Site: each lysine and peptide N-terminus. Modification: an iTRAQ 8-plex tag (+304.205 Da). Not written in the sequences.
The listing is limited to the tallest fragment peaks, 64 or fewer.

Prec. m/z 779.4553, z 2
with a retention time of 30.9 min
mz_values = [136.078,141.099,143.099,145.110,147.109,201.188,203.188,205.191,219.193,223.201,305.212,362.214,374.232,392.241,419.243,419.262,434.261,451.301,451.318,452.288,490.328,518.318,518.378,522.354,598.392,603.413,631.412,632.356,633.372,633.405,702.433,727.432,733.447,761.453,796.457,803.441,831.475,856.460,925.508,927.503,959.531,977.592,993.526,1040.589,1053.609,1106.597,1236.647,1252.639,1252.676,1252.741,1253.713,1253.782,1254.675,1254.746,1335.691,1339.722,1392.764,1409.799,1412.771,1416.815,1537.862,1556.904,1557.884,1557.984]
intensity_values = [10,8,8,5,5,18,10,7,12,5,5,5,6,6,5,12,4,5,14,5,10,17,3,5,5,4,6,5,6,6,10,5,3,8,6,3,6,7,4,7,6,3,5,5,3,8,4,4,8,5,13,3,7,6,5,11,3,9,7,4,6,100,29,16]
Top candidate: NVIAEFEK
Confidence: 0.99
Formula: C57[13C]14H116N16[15N]2O20
Theoretical neutral mass: 1556.9024 Da
Precursor error: -4.1 ppm
Explained intensity: 25%
Bonds covered: 6 of 7
Residues the ladder does not order: F6-E7
Peaks accounted for: 305.212 whole tag, 419.262 b1, 451.318 y1, 490.328 a2, 518.318 b2, 603.413 a3, 631.412 b3, 702.433 b4, 727.432 y3, 831.475 b5, 856.460 y4, 927.503 y5, 1040.589 y6, 1557.884 precursor

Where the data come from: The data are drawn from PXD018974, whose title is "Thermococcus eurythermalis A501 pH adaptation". The sample originates from Thermococcus eurythermalis. The proteome of the piezophilic hyperthermophilic archaeon Thermococcus eurythermalis A501 was profiled to study cross-stress adaptation. This dataset covers pH adaptation: cells grown at low pH (pH 4) or high pH (pH 9), compared with optimal conditions (85°C, pH 7, 2.3% NaCl), with four replicate cultures per condition quantified by 8-plex iTRAQ. Experimental condition: strain: A501; material: cells; medium: Thermococcales rich medium; time: mid-exponential phase; mixed conditions: pH 4, pH 7 (control), pH 9; genome: CP008887-CP008888. enzyme=trypsin. MS used: TripleTOF 5600.